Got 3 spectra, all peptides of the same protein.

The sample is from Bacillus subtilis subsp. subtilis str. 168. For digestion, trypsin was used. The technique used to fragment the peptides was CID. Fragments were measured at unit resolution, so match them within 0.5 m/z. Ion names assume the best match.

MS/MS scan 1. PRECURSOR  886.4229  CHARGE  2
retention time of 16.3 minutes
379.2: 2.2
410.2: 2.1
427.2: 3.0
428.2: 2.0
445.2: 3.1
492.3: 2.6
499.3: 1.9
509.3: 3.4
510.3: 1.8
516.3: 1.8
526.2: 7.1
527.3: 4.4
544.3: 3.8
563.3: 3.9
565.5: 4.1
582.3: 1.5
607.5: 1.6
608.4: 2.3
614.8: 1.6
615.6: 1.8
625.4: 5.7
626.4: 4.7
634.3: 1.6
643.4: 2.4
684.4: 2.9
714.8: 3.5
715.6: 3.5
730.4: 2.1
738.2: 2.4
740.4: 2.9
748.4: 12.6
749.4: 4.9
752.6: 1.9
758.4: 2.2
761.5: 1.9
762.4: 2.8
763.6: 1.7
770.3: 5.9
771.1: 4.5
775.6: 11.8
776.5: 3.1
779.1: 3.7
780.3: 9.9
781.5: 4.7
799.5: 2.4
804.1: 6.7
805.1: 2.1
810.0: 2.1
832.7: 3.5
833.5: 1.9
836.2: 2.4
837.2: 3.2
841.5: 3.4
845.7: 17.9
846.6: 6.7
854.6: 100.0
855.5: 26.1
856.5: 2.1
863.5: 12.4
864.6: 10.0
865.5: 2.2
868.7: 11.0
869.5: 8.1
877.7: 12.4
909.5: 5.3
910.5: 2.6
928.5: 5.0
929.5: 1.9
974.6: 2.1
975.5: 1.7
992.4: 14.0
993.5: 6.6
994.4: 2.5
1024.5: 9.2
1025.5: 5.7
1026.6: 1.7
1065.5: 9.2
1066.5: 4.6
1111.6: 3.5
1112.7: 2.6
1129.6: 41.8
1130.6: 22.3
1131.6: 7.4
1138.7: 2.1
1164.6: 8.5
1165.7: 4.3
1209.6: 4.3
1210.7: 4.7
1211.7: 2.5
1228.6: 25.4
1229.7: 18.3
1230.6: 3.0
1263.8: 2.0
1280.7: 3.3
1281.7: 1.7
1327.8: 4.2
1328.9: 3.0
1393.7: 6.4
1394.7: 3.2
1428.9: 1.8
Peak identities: 379.2 = y3 | 427.2 = b4-H2O | 445.2 = b4 | 492.3 = y4 | 544.3 = b5 | 563.3 = y5 | 625.4 = b6-H2O | 643.4 = b6 | 730.4 = y7-H2O | 748.4 = y7 | 749.4 = y7 iso1 | 762.4 = b7-H2O | 763.6 = b7-H2O iso1 | 775.6 = b14^2 | 780.3 = b7 | 781.5 = b7 iso1 | 863.5 = y8 | 877.7 = precursor-H2O^2 | 909.5 = b8 | 910.5 = b8 iso1 | 992.4 = y9 | 993.5 = y9 iso1 | 1024.5 = b9 | 1025.5 = b9 iso1 | 1111.6 = y10-H2O | 1112.7 = y10-H2O iso1 | 1129.6 = y10 | 1130.6 = y10 iso1 | 1138.7 = b10 | 1209.6 = b11 | 1210.7 = y11-H2O | 1228.6 = y11 | 1229.7 = y11 iso1 | 1280.7 = b12 | 1281.7 = b12 iso1 | 1327.8 = y12 | 1328.9 = y12 iso1 | 1393.7 = b13 | 1394.7 = b13 iso1
Peptide: TNQTVVHEDNAAIRGM(+15.99) (0.99)

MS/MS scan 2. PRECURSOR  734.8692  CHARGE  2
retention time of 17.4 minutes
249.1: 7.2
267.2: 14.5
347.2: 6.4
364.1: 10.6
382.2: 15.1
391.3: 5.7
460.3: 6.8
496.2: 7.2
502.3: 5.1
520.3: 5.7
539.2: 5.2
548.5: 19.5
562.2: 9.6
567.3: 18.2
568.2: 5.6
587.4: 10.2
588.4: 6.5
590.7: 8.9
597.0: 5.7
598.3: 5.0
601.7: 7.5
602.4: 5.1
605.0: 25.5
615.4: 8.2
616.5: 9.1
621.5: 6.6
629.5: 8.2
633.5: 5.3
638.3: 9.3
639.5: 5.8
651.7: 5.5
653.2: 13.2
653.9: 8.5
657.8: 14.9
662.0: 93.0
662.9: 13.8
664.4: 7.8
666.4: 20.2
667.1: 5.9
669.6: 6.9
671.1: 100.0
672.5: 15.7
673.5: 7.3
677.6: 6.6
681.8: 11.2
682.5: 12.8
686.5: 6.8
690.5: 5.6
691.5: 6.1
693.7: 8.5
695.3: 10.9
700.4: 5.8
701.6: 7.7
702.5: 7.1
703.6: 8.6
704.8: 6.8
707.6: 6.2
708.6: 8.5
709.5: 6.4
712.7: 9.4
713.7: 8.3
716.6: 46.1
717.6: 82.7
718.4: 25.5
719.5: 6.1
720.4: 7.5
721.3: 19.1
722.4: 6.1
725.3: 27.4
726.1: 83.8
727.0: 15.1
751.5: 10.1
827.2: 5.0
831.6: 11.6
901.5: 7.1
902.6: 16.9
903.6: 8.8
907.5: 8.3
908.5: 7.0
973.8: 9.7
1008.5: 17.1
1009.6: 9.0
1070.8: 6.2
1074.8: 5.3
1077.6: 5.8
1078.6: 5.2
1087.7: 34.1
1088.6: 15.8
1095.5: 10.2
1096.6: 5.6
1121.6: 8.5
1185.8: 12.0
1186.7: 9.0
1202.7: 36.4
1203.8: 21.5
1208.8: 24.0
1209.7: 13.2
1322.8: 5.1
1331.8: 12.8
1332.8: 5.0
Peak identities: 249.1 = b2-H2O | 267.2 = b2 | 364.1 = b3-H2O | 382.2 = b3 | 496.2 = b4 | 539.2 = a5 | 548.5 = b10^2 | 567.3 = b5 | 568.2 = b5 iso1 | 605.0 = b11^2 | 638.3 = b6 | 662.0 = b12^2 | 666.4 = y12^2 | 700.4 = y6-H2O | 718.4 = y6 | 719.5 = y6 iso1 | 726.1 = precursor-H2O^2 | 751.5 = b7 | 831.6 = y7 | 902.6 = y8 | 903.6 = y8 iso1 | 907.5 = b8 | 1077.6 = b10-H2O | 1087.7 = y10 | 1088.6 = y10 iso1 | 1095.5 = b10 | 1096.6 = b10 iso1 | 1202.7 = y11 | 1203.8 = y11 iso1 | 1208.8 = b11 | 1209.7 = b11 iso1 | 1322.8 = b12 | 1331.8 = y12 | 1332.8 = y12 iso1
Peptide: HEDNAAIRGMINK (0.99)

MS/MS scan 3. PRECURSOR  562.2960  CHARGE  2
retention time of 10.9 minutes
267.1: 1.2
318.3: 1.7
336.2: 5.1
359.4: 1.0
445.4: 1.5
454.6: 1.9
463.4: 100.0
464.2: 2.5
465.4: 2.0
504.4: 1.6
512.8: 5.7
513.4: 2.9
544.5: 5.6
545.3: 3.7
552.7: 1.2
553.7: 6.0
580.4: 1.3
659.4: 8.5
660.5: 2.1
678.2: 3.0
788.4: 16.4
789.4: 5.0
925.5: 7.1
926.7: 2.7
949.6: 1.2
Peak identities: 318.3 = b3-H2O | 336.2 = b3 | 359.4 = y3 | 463.4 = y8^2 | 512.8 = y9^2 | 544.5 = y5 | 580.4 = b5 | 659.4 = y6 | 660.5 = y6 iso1 | 788.4 = y7 | 789.4 = y7 iso1 | 925.5 = y8 | 926.7 = y8 iso1 | 949.6 = b9
Peptide: VVHEDNAAIR (0.99)

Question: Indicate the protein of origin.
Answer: Large ribosomal subunit protein uL30 (rpmD, P19947).

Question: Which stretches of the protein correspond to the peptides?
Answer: TNQTVVHEDNAAIRGM (31-46), VVHEDNAAIR (35-44), HEDNAAIRGMINK (37-49).

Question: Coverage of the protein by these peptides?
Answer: In residues: 19 of 59, or 32%.